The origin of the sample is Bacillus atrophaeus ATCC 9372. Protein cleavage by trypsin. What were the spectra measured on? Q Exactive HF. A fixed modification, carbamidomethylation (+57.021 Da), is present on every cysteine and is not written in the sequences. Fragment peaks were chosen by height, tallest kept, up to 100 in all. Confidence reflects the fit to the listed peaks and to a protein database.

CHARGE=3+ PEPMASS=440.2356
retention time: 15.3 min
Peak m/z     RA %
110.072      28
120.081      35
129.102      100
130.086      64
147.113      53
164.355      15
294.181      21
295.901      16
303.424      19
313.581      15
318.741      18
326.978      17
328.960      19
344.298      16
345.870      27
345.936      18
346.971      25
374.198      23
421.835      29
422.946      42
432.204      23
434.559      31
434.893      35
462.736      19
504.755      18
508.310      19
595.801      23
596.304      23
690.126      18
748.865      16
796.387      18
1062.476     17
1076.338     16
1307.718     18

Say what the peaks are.
147.113 y1, 294.181 y2, 508.310 y4, 796.387 y6, 595.801 y9 2+, 129.102 b2 2+, 462.736 b7 2+, 130.086 y1-NH3, 504.755 b8-NH3 2+, 434.559 parent-NH3 3+, 110.072 imm(H), 120.081 imm(F), 434.893 parent-NH3 3+ iso1, 596.304 y9 2+ iso1

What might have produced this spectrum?
1) KKEHCQLTFK | 0.99

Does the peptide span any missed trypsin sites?
2 found, after K1 and K2.

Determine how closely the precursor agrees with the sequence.
The calculated m/z comes out at 440.2361, for an error of -1.0 ppm.

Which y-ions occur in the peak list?
y1, y2, y4, y6 and y9.